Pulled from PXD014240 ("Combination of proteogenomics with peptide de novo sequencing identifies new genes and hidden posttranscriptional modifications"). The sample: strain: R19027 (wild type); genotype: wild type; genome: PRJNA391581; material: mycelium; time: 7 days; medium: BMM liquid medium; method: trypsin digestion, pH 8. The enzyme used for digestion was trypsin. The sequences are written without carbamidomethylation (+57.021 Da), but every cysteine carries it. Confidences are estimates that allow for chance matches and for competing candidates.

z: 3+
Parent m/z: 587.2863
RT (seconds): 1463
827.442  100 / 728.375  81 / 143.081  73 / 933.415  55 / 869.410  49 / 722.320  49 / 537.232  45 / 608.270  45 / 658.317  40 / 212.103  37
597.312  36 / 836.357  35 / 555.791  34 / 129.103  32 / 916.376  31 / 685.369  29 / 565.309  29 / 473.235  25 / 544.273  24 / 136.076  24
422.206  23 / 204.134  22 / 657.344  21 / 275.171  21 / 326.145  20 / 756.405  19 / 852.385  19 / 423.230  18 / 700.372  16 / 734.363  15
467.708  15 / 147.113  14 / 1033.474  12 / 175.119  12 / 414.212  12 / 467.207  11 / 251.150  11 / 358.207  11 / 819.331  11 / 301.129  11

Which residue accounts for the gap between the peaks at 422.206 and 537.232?
Gap: 115.026 | Match: aspartate (D) | Residue mass: 115.027

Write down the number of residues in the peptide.
The peptide has 17 residues.

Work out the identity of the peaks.
mz,ion
147.113,y1
204.134,y2
275.171,y3
422.206,y4
537.232,y5
608.270,y6
722.320,y7
836.357,y8
933.415,y9
467.207,y9 2+
143.081,b2
565.309,b6
728.375,b7
827.442,b8
129.103,y1-H2O
358.207,y4-CH4SO
473.235,y5-CH4SO
544.273,y6-CH4SO
658.317,y7-CH4SO
819.331,y8-NH3
869.410,y9-CH4SO
916.376,y9-NH3
212.103,int PN
251.150,int LH
301.129,int HY
326.145,int PNN
414.212,int LHY
136.076,Imm-Y

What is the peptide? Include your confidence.
1. AAATLHYVPNNADM(ox)AGK 0.99

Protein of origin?
Xaa-Pro aminopeptidase (SMACR_04549, A0A8S8ZHE1), residues 270 to 286.

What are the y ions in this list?
y1, y2, y3, y4, y5, y6, y7, y8 and y9.

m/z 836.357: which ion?
The ion observed at m/z 836.357 is y8. It represents the last 8 residues (NNADMAGK), charge 1+.